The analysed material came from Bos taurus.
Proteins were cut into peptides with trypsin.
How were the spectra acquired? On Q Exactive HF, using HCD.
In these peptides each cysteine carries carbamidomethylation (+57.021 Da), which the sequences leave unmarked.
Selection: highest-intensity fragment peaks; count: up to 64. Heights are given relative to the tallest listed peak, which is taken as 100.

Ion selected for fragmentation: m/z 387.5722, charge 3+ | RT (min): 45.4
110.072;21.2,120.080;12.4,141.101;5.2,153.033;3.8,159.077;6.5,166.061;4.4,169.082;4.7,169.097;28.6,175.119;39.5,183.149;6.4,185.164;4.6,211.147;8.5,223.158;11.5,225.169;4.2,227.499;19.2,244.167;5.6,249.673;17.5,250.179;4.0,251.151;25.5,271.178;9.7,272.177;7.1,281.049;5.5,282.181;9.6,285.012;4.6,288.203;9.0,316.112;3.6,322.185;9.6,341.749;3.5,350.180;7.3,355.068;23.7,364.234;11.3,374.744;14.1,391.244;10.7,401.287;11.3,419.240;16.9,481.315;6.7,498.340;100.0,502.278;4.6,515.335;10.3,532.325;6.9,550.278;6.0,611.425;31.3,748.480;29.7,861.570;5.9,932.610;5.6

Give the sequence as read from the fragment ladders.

With m/z 387.5722 and charge 3+, the precursor has a neutral mass of 1159.695 Da.

The y series is read from the C-terminus and starts from water plus a proton (19.018):
y1 175.119: +156.101 = R
y2 288.203: +113.084 = L/I
y3 401.287: +113.084 = L/I
y4 498.340: +97.053 = P
y5 611.425: +113.085 = L/I
y6 748.480: +137.055 = H
y7 861.570: +113.090 = L/I
y8 932.610: +71.040 = A
Delta (MH+ - last y): 228.09 = a gap that could be D + L/I, or E + V, or M + P, or N + N

What the steps support is {228.09}ALHLPLLR; they leave the rest open. I and L are not distinguished.

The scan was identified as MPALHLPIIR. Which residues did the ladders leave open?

- MP: calculated 228.093, observed 228.09
The whole peptide comes to 1159.690 Da, against 1159.695 measured.

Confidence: very strong
Peak identities: 175.119: y(1) +R, 288.203: y(2) +I, 401.287: y(3) +I, 498.340: y(4) +P, 249.673: y(4)²⁺, 611.425: y(5) +L, 748.480: y(6) +H, 374.744: y(6)²⁺, 861.570: y(7) +L, 932.610: y(8) +A, 515.335: y(9)²⁺ +P, 550.278: b(5), 271.178: y(2)-NH3, 481.315: y(4)-NH3, 141.101: internal PA-CO, 169.097: internal PA, 251.151: internal LH, 282.181: internal PAL, 322.185: internal ALH, 364.234: internal LHL, 419.240: internal PALH, 532.325: internal PALHL, 110.072: immonium H